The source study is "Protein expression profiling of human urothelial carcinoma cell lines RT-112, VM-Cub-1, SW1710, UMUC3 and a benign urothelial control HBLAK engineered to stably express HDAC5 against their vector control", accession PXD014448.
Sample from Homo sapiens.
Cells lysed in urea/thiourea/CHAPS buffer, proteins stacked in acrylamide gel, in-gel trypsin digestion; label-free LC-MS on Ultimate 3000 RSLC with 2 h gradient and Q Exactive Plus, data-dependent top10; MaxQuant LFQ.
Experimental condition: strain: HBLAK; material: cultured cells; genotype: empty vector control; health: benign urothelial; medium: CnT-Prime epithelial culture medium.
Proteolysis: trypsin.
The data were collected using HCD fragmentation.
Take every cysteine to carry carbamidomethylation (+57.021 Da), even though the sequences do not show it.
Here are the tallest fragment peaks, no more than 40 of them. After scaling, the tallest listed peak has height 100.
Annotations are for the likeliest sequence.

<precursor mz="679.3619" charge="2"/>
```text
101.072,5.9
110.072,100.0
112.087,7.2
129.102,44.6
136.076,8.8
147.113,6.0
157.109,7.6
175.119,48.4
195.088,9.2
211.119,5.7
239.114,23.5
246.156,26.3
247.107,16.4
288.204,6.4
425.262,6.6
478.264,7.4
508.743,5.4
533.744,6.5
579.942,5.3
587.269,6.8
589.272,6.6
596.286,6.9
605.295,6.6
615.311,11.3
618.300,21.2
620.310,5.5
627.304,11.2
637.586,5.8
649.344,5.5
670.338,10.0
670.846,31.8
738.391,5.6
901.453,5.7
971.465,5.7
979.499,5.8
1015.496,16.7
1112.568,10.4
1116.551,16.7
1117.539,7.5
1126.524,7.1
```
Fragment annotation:
175.119,y(1)
246.156,y(2)
1112.568,b(9)
157.109,y(1)-H2O
670.846,precursor-NH3(2+)
101.072,imm(Q)
112.087,imm(R-NH3)
First choice: RKQQLAEEEAR
Conf.: about even, 60%